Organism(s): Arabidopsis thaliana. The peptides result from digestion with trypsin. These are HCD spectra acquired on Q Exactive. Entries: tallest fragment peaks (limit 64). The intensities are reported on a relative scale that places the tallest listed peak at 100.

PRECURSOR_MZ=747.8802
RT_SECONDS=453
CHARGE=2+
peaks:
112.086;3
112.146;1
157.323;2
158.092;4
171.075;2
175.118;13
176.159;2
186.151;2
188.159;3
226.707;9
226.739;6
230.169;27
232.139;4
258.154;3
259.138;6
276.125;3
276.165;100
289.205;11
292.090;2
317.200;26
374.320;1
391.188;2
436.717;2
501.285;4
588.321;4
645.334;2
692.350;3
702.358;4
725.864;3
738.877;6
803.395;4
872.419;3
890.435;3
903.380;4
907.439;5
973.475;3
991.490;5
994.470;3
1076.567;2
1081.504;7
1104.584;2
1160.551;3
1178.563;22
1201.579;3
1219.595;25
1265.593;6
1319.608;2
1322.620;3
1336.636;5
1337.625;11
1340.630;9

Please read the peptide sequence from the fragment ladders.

The precursor ion at m/z 747.8802 carries charge 2+, so its neutral mass is 1493.746 Da.

Stepping through the y ions from the C-terminus, beginning from water plus a proton (19.018):
y1 175.118: +156.100 = R
y2 276.165: +101.047 = T
y3 391.188: +115.023 = D
y ion 692.350: +301.162 = residues left unassigned
y ion 907.439: +215.089 = a gap that may be N + T, or Q + S (this step gives no order)
y ion 994.470: +87.031 = S
y ion 1081.504: +87.034 = S
y ion 1178.563: +97.059 = P
From the last y ion to the whole peptide (MH+): 316.19 = S with the terminal +229.16

Here is the b series, read from the N-terminus and starting from a proton (1.007):
b1 317.200: +316.193 = S with the terminal +229.16
b3 501.285: +184.085 = a gap that may be P + S (this step gives no order)
b4 588.321: +87.036 = S
b5 645.334: +57.013 = G
b6 702.358: +57.024 = G
b7 803.395: +101.037 = T
b8 890.435: +87.040 = S
b9 991.490: +101.055 = T
b10 1104.584: +113.094 = L/I
b11 1219.595: +115.011 = D
From the last b ion up to MH+ less water: 257.15 = a gap that may be R + T (this step gives no order)

The peptide in the match is [TMT6plex]-SPSSGGTSTLDTR, at 1493.752 Da by calculation. The steps do not tell L from I, so the letters chosen there are not shown by the ladders.

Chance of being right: 99%
Annotation: 175.118 y_1 | 276.165 y_2 | 391.188 y_3 | 692.350 y_6 | 907.439 y_9 | 994.470 y_10 | 1081.504 y_11 | 1178.563 y_12 | 317.200 b_1 | 501.285 b_3 | 588.321 b_4 | 645.334 b_5 | 702.358 b_6 | 803.395 b_7 | 890.435 b_8 | 991.490 b_9 | 1104.584 b_10 | 1219.595 b_11 | 158.092 y_1-NH3 | 258.154 y_2-H2O | 259.138 y_2-NH3 | 1160.551 y_12-H2O | 872.419 b_8-H2O | 973.475 b_9-H2O | 1201.579 b_11-H2O | 289.205 a_1 | 1076.567 a_10 | 738.877 parent-H2O++ | 112.086 imm(R-NH3) | 230.169 whole tag